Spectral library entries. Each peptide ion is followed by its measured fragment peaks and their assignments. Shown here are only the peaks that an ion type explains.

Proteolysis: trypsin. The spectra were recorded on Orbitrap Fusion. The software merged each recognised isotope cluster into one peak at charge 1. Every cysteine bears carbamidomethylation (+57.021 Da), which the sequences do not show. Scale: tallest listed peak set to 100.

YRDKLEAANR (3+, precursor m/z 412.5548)
```text
mz[102.055]=22 imm(E)
mz[112.087]=7 imm(R-NH3)
mz[136.076]=65 imm(Y)
mz[158.092]=7 y1-NH3
mz[175.119]=41 y1
mz[244.131]=12 int(DK)
mz[272.136]=11 y2-NH3
mz[289.161]=7 y2
mz[303.149]=7 b2-NH3
mz[329.685]=9 b5-H2O(2+)
mz[343.170]=9 y3-NH3
mz[360.201]=47 y3
mz[431.235]=100 y4
mz[435.199]=9 b3
mz[542.266]=11 y5-H2O
mz[560.278]=81 y5
mz[563.294]=71 b4
```
Conf.: 99%

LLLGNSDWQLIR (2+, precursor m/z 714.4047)
```text
mz[101.072]=7 imm(Q)
mz[159.091]=9 imm(W)
mz[175.119]=29 y1
mz[199.181]=100 a2
mz[227.175]=71 b2
mz[340.260]=7 b3
mz[401.286]=14 y3
mz[529.354]=8 y4
mz[917.480]=13 y7
mz[1031.528]=21 y8
mz[1088.543]=52 y9
```
Conf.: 98%

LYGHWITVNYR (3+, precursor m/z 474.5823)
```text
mz[110.071]=82 imm(H)
mz[136.076]=100 imm(Y)
mz[159.092]=32 imm(W)
mz[175.119]=27 y1
mz[249.158]=22 a2
mz[358.152]=18 int(YGH)
mz[381.166]=17 int(GHW)
mz[452.224]=22 y3
mz[471.232]=14 b4
mz[551.297]=16 y4
mz[652.338]=51 y5
mz[765.427]=50 y6
mz[951.495]=54 y7
```
Conf.: 99%

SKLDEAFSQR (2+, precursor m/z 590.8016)
```text
mz[120.081]=65 imm(F)
mz[175.120]=72 y1
mz[216.134]=53 b2
mz[311.208]=21 b3-H2O
mz[537.283]=30 y4
mz[573.296]=17 b5
mz[608.310]=41 y5
mz[737.366]=29 y6
mz[852.380]=75 y7
mz[965.457]=100 y8
```
Conf.: 99%